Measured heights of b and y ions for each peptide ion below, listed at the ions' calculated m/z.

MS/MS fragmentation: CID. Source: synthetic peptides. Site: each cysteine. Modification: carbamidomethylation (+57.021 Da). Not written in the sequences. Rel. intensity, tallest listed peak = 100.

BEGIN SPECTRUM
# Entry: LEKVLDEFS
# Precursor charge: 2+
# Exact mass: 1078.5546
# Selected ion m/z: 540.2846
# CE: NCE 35
243.134, 13 b2
253.118, 23 y2
349.708, 1 b6^2
371.229, 6 b3
382.161, 3 y3
414.229, 2 b7^2
470.297, 14 b4
483.743, 6 y8^2
487.763, 100 b8^2
497.188, 31 y4
583.381, 48 b5
610.272, 6 y5
698.408, 12 b6
709.340, 13 y6
827.451, 29 b7
837.435, 28 y7
966.478, 2 y8
974.519, 14 b8
END SPECTRUM

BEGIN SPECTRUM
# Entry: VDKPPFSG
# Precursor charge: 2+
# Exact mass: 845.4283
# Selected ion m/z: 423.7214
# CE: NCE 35
163.071, 13 y2
215.103, 48 b2
310.140, 4 y3
343.198, 9 b3
374.187, 3 y7^2
386.205, 25 b7^2
407.193, 6 y4
504.245, 37 y5
632.340, 100 y6
684.372, 22 b6
747.367, 47 y7
END SPECTRUM

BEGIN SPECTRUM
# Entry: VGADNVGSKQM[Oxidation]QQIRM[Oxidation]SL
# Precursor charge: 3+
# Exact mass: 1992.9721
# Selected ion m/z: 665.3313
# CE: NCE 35
228.134, 1 b3
343.161, 4 b4
457.204, 4 b5
519.757, 1 y8^2
522.270, 10 y4
552.261, 3 b11^2
556.273, 8 b6
613.294, 8 b7
616.290, 9 b12^2
635.354, 6 y5
647.834, 5 y10^2
680.320, 3 b13^2
691.350, 7 y11^2
700.326, 1 b8
719.861, 100 y12^2
736.862, 2 b14^2
763.413, 5 y6
769.395, 20 y13^2
814.912, 2 b15^2
826.416, 26 y14^2
828.421, 4 b9
883.930, 6 y15^2
888.430, 5 b16^2
891.472, 4 y7
919.448, 13 y16^2
931.946, 2 b17^2
947.959, 26 y17^2
END SPECTRUM

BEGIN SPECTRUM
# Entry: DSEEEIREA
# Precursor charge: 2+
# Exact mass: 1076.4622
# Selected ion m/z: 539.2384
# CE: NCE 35
203.066, 6 b2
219.098, 8 y2
332.109, 10 b3
373.688, 1 y6^2
375.199, 94 y3
430.193, 8 b7^2
438.209, 8 y7^2
461.151, 17 b4
481.725, 5 y8^2
488.283, 54 y4
494.715, 100 b8^2
590.194, 30 b5
617.325, 50 y5
703.278, 49 b6
746.368, 56 y6
859.379, 49 b7
875.411, 15 y7
988.422, 7 b8
END SPECTRUM

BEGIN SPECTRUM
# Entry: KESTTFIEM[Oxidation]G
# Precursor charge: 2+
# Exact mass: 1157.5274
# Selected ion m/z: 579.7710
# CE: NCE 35
223.075, 19 y2
258.145, 2 b2
345.177, 3 b3
352.117, 32 y3
446.225, 9 b4
465.201, 30 y4
468.737, 4 b8^2
542.255, 68 b9^2
547.272, 54 b5
612.270, 20 y5
694.341, 46 b6
713.317, 10 y6
807.425, 100 b7
814.365, 4 y7
901.397, 5 y8
936.467, 46 b8
1030.440, 3 y9
END SPECTRUM

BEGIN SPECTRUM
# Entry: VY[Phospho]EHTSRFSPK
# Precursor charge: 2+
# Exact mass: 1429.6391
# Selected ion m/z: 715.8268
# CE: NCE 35
244.166, 54 y2
331.198, 42 y3
343.105, 40 b2
355.631, 1 b5^2
411.727, 4 y7^2
472.148, 58 b3
477.197, 1 b7^2
478.266, 29 y4
480.257, 14 y8^2
544.778, 51 y9^2
550.732, 9 b8^2
594.248, 41 b9^2
609.207, 61 b4
634.367, 38 y5
642.774, 36 b10^2
666.293, 42 y10^2
710.255, 11 b5
721.399, 30 y6
797.287, 8 b6
822.447, 100 y7
953.388, 44 b7
959.506, 86 y8
1088.548, 29 y9
1100.456, 83 b8
1187.488, 67 b9
1284.541, 4 b10
1331.578, 1 y10
END SPECTRUM